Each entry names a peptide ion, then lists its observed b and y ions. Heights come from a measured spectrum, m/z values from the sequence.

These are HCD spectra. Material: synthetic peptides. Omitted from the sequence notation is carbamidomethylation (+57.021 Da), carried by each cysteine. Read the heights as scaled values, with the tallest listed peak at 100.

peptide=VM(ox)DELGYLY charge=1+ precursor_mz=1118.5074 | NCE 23
247.111 5 b2
295.165 1 y2
362.138 4 b3
458.229 1 y3
491.181 19 b4
515.250 1 y4
604.265 33 b5
628.334 10 y5
661.286 21 b6
757.377 3 y6
824.349 99 b7
872.404 5 y7
937.434 100 b8
1019.439 1 y8

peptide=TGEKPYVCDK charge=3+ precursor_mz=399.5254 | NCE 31
147.113 17 y1
159.076 16 b2
261.123 10 y4^2
262.140 8 y2
391.181 14 y6^2
416.214 3 b4
422.170 38 y3
455.229 15 y7^2
521.239 27 y4
548.261 29 y9^2
676.330 4 b6
684.302 9 y5
781.355 100 y6
909.450 5 y7

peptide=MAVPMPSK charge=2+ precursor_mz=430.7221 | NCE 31
147.113 21 y1
203.085 58 b2
234.145 8 y2
280.149 7 y5^2
302.153 7 b3
329.683 1 y6^2
331.198 100 y3
462.238 9 y4
559.291 47 y5
658.359 12 y6
729.396 8 y7

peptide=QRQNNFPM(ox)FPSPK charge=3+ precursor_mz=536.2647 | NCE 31
147.113 9 y1
244.166 15 y2
264.138 1 b4^2
321.159 29 b5^2
331.198 2 y3
394.694 11 b6^2
410.207 34 y7^2
413.226 2 b3
428.250 21 y4
483.741 4 y8^2
527.268 17 b4
575.319 15 y5
641.311 69 b5
722.354 13 y6
788.380 18 b6
819.407 100 y7

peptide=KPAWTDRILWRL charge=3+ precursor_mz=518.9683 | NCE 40
132.102 6 y1
226.155 3 b2
288.203 3 y2
297.192 1 b3
428.779 20 y6^2
474.282 7 y3
486.293 2 y7^2
536.817 5 y8^2
587.366 10 y4
629.856 22 y9^2
634.351 2 b10^2
665.375 45 y10^2
700.450 6 y5
713.901 100 y11^2

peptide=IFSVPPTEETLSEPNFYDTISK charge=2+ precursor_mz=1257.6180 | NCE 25
234.145 2 y2
261.160 3 b2
347.229 1 y3
348.192 5 b3
447.260 2 b4
448.277 1 y4
544.313 1 b5
563.304 1 y5
726.367 1 y6
742.413 1 b7
871.456 1 b8
873.435 1 y7
985.965 1 y17^2
1000.499 1 b9
1034.491 100 y18^2
1084.026 4 y19^2
1084.531 11 y9
1101.546 1 b10
1127.542 1 y20^2
1213.573 2 y10
1300.606 3 y11
1413.690 1 y12
1430.705 1 b13
1514.737 1 y13
1643.780 1 y14
1772.823 1 y15
1788.869 1 b16
1873.870 1 y16
1970.923 1 y17

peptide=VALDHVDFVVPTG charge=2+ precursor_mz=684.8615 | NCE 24
171.113 2 b2
177.087 2 y2
274.140 100 y3
373.208 7 y4
399.224 1 b4
449.227 1 b8^2
472.277 1 y5
498.761 1 b9^2
536.283 1 b5
548.295 1 b10^2
596.822 1 b11^2
619.345 1 y6
635.351 2 b6
647.346 1 b12^2
750.378 1 b7
897.446 3 b8
970.499 1 y9
996.515 12 b9
1095.583 42 b10

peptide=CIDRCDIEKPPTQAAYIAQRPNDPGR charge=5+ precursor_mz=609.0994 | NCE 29
175.119 12 y1
274.122 5 b2
328.162 2 y6^2
329.193 100 y3
375.204 3 y10^3
410.657 8 b6^2
429.558 3 y11^3
444.220 3 y4
470.241 10 y8^2
495.899 3 b12^3
505.760 36 y9^2
538.585 4 b13^3
562.302 38 y10^2
595.768 5 b9^2
617.987 19 y17^3
643.834 51 y11^2
655.316 5 y6
679.352 34 y12^2
714.871 21 y13^2
743.345 10 b12^2
744.358 5 b19^3
778.900 11 y14^2
807.374 14 b13^2
820.308 8 b6
829.424 6 y15^2
842.893 12 b14^2
878.411 16 b15^2
933.392 5 b7
1062.434 5 b8